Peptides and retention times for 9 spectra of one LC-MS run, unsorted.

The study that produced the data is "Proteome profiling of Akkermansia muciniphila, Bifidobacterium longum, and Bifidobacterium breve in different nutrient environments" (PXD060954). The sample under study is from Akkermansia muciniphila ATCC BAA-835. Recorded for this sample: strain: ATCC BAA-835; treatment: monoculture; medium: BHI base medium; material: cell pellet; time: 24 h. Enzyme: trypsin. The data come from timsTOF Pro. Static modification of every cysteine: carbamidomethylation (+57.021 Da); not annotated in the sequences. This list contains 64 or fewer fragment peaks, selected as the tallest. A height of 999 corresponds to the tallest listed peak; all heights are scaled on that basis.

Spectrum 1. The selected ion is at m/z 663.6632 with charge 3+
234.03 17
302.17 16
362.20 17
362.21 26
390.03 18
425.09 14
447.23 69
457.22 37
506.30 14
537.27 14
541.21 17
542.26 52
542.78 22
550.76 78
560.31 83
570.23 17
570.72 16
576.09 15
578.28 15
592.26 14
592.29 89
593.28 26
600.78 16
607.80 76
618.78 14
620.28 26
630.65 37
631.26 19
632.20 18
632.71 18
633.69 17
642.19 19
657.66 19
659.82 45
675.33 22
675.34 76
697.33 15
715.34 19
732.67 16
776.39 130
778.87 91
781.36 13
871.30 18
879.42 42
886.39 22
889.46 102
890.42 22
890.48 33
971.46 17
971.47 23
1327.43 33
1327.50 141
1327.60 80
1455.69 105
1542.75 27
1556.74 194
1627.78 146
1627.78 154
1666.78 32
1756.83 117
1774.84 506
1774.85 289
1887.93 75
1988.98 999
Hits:
- TLFATHYHELTDLANSR	0.99
Interpreted peaks:
y4	447.23
internal FATH	457.22
b9^2	550.76
y5	560.31
y15^3	592.29
precursor-H2O^3	657.66
y11^2	659.82
y6	675.34
b12^2	715.34
y7	776.39
y13^2	778.87
y15-NH3^2	879.42
b8	971.47
y12	1455.69
b13	1542.75
y13	1556.74
y14	1627.78
y15-H2O	1756.83
y15	1774.85
y16	1887.93
precursor	1988.98
tR = 16.4 min

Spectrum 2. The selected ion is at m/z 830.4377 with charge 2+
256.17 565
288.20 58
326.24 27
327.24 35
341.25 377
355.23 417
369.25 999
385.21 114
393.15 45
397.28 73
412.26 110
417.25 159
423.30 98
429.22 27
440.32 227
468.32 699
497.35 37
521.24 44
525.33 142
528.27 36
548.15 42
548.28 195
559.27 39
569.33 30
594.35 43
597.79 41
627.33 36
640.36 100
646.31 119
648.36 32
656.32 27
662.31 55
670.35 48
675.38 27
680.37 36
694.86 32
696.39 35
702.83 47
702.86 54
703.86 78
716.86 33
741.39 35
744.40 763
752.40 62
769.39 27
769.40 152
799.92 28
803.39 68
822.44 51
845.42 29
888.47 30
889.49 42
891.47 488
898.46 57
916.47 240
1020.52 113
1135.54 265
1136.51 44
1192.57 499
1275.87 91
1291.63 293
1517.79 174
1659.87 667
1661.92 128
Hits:
- AALIVGDEFPVMELR	0.99
Interpreted peaks:
b3	256.17
y2	288.20
internal LIV	326.24
a4	341.25
b4	369.25
internal ALIV	397.28
y3	417.25
a5	440.32
b5	468.32
a6	497.35
b6	525.33
y4	548.28
y9-H2O^2	559.27
b7	640.36
y11^2	646.31
y12^2	702.86
y6	744.40
b8	769.40
y7	891.47
b9-H2O	898.46
b9	916.47
y8	1020.52
y9	1135.54
y10	1192.57
y11	1291.63
y13	1517.79
precursor	1659.87
tR = 24.6 min

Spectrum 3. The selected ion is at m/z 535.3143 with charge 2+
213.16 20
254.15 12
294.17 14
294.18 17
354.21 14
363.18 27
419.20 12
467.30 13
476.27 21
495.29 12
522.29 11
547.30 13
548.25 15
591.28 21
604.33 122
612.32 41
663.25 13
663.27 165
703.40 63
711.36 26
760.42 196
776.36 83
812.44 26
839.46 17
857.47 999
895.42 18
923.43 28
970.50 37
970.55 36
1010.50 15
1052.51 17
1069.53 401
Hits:
- VLPGVGALTDK	0.99
Interpreted peaks:
b2	213.16
internal PGV	254.15
y3	363.18
y4	476.27
y5	547.30
y6	604.33
y7	703.40
y8	760.42
y9-H2O	839.46
y9	857.47
y10	970.55
Probably mixed in: RDFEDIFK/2 at m/z 535.27, with y2 294.18, b3 419.20, b4 548.25, b5 663.27, b6 776.36, b7 923.43
tR = 16.8 min

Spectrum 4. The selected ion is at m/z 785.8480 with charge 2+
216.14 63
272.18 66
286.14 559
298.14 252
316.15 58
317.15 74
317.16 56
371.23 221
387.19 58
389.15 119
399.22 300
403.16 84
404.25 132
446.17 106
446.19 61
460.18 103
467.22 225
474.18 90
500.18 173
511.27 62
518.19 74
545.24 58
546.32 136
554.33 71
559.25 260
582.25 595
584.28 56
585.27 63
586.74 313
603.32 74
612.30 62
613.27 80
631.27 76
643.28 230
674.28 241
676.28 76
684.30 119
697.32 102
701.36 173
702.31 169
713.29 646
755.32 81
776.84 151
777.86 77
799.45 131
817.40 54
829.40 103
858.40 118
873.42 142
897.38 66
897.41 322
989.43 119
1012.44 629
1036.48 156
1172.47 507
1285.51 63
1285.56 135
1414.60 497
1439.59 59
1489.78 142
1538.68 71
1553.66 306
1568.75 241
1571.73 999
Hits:
- GVEICDLAMDYER	0.99
Interpreted peaks:
b3	286.14
a4	371.23
internal ICD	389.15
b4	399.22
internal EIC	403.16
internal CDLA	460.18
y3	467.22
internal EICD	518.19
b5	559.25
y4	582.25
y9^2	586.74
y10^2	643.28
b6	674.28
y5	713.29
precursor-H2O^2	776.84
b8	858.40
y7	897.41
b9	989.43
y8	1012.44
y9	1172.47
y10	1285.56
y11	1414.60
Probably mixed in: DTVAFYGDPAWTAR/2 at m/z 785.37, with b3 316.15, b6 697.32, y8 873.42, y9 1036.48
tR = 18.9 min

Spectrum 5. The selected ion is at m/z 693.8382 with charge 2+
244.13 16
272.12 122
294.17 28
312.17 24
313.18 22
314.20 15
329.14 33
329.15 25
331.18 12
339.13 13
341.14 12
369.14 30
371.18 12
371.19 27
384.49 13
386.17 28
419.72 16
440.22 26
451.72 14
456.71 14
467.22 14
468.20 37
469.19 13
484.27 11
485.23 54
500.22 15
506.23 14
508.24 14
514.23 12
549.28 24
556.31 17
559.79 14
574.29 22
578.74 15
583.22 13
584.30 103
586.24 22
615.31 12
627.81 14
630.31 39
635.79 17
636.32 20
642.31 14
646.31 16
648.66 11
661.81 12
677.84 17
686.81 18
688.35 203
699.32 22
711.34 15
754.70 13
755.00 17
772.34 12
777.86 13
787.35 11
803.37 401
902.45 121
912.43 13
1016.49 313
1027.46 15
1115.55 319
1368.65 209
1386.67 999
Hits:
- DGVVNVDGGYVHR	0.99
Interpreted peaks:
a3	244.13
b3	272.12
y2	312.17
internal VVN	313.18
b4	371.19
internal NVDG	386.17
y8^2	451.72
b5-H2O	467.22
b5-NH3	468.20
b5	485.23
y9-NH3^2	500.22
y10-H2O^2	549.28
b6	584.30
y12-NH3^2	627.81
y12^2	636.32
y6	688.35
b7	699.32
y7	803.37
y8	902.45
y9	1016.49
y10	1115.55
precursor	1386.67
tR = 11.9 min

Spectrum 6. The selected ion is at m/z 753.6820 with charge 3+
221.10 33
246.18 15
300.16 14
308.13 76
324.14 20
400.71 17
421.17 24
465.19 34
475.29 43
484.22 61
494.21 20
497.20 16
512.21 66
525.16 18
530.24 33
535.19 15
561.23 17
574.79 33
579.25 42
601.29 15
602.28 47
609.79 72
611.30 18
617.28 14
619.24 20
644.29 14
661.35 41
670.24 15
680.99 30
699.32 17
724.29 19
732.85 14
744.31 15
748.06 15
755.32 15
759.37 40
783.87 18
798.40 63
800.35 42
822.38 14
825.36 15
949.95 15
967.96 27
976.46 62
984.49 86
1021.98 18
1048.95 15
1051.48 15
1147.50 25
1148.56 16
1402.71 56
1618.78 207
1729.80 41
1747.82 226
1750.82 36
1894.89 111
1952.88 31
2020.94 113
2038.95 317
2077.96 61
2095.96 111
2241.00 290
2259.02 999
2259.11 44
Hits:
- YGSGFETDALAYWHADAGTVK	0.99
Interpreted peaks:
b2	221.10
y2	246.18
internal DAL	300.16
b3	308.13
internal SGFE	421.17
y5	475.29
a5	484.22
b5-H2O	494.21
b5	512.21
y11-NH3^2	601.29
y11^2	609.79
y7	661.35
y20^3	699.32
b7-H2O	724.29
y14^2	759.37
y8	798.40
y18-NH3^2	967.96
y18^2	976.46
y9	984.49
y13	1402.71
y15	1618.78
y16-H2O	1729.80
y16	1747.82
y17	1894.89
y19-H2O	2020.94
y19	2038.95
y20-H2O	2077.96
y20	2095.96
precursor	2259.02
tR = 19.9 min

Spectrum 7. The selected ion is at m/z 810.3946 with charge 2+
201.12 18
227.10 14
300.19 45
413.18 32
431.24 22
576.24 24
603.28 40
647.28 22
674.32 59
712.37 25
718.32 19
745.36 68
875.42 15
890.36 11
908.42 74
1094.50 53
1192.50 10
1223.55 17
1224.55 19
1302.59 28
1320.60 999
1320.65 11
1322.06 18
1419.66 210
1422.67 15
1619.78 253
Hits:
- SIVPEWYAAGDFHK	0.99
Interpreted peaks:
b2	201.12
internal PE	227.10
b3	300.19
internal PEW	413.18
y3	431.24
internal PEWY	576.24
y5	603.28
internal PEWYA	647.28
y6	674.32
b6	712.37
internal PEWYAA	718.32
y7	745.36
b7	875.42
y8	908.42
y9	1094.50
y10	1223.55
y10 isotope	1224.55
y11-H2O	1302.59
y11	1320.60
y12	1419.66
precursor	1619.78
tR = 18.5 min

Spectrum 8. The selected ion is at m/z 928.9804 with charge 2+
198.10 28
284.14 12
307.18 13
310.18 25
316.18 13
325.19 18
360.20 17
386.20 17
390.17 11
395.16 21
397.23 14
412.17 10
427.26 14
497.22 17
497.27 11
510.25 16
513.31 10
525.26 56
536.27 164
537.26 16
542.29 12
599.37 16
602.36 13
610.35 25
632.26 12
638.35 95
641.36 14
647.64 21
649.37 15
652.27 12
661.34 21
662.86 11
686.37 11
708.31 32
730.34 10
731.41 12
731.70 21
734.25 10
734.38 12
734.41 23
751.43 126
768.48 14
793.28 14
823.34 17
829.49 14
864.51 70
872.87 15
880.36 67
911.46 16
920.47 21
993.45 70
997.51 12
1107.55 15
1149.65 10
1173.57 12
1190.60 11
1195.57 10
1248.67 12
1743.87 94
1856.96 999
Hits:
- LPNAELLLIGDGDPEYK	0.99
Interpreted peaks:
b3-H2O	307.18
y2	310.18
b3	325.19
internal PEY	390.17
y9^2	497.22
a5	497.27
b5	525.26
y4	536.27
b6	638.35
y6	708.31
b7-NH3	734.41
b7	751.43
y7	823.34
b8	864.51
y8	880.36
precursor-NH3^2	920.47
y9	993.45
b11	1149.65
y16	1743.87
precursor	1856.96
tR = 22.5 min

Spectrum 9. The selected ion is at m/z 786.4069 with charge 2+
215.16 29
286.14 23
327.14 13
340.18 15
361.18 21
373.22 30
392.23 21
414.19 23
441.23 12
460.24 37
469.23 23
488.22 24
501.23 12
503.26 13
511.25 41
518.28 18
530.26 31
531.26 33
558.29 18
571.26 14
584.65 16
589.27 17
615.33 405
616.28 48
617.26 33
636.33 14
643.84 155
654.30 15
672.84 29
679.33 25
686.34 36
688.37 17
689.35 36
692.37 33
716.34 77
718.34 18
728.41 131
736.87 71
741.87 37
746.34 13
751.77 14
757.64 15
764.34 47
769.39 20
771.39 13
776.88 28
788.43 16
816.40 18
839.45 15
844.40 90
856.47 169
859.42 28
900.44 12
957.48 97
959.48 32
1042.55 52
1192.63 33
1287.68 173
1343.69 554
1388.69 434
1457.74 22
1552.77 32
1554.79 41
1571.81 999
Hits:
- VEGPFWQIPELEK	0.99
Interpreted peaks:
b3	286.14
internal PELE	469.23
y4	518.28
b5	530.26
y5	615.33
y10^2	643.84
b6	716.34
y6	728.41
y12^2	736.87
internal PFWQIP	769.39
a7	816.40
y7-NH3	839.45
b7	844.40
y7	856.47
b8	957.48
y8	1042.55
y11	1343.69
precursor	1571.81
tR = 23.3 min